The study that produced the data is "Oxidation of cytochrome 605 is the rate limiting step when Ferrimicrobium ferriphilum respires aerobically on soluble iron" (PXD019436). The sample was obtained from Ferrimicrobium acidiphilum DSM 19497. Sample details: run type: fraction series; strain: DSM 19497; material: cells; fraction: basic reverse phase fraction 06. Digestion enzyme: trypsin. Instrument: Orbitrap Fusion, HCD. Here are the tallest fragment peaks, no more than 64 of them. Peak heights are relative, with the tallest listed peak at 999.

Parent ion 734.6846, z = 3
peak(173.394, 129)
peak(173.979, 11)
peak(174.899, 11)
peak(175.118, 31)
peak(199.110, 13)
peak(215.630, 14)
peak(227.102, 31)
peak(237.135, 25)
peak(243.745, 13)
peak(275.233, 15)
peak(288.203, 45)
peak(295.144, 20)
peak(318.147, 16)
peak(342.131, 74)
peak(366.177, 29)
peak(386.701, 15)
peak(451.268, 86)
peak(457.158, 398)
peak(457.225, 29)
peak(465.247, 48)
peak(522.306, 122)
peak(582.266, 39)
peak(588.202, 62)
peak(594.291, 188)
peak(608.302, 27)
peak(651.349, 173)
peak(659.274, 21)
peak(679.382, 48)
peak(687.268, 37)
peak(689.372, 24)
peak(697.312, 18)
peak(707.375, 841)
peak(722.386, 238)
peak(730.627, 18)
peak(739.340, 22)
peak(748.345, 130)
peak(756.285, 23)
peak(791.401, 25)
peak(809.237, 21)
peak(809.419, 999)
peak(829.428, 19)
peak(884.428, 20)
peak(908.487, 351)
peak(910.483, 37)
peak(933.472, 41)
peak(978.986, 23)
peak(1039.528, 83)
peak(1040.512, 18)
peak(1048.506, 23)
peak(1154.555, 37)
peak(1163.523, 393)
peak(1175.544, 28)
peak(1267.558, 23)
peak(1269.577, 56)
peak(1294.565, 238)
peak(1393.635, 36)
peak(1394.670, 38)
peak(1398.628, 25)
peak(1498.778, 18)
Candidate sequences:
1) HVEVEIPEDDMVSAEAYLR - 0.99
Mods: none
Chemical formula: C95H148N24O34S
Error: +0.4 ppm
Cleavages seen: 17 of 18
Neutral mass: 2201.032 Da
Order taken from the database: H1-V2
Assigned peaks: 809.42 y7 | 707.38 b6 | 457.16 PEDD internal | 1163.52 b10 | 908.49 y8 | 1294.57 b11 | 722.39 y6 | 594.29 b5 | 651.35 y5 | 748.35 y13++ | 522.31 y4 | 451.27 y3 | 1039.53 y9 | 342.13 PED internal | 588.20 PEDDM internal | 1269.58 y11 | 679.38 a6 | 465.25 b4 | 288.20 y2 | 933.47 b8 | 582.27 b10++ | 687.27 PEDDMV internal | 1154.56 y10 | 1393.64 b12 | 227.10 PE internal | 175.12 y1 | 366.18 b3 | 237.14 b2 | 791.40 y7-H2O | 1398.63 y12 | 1048.51 b9 | 739.34 y13-H2O++ | 318.15 MVS internal | 199.11 PE-CO internal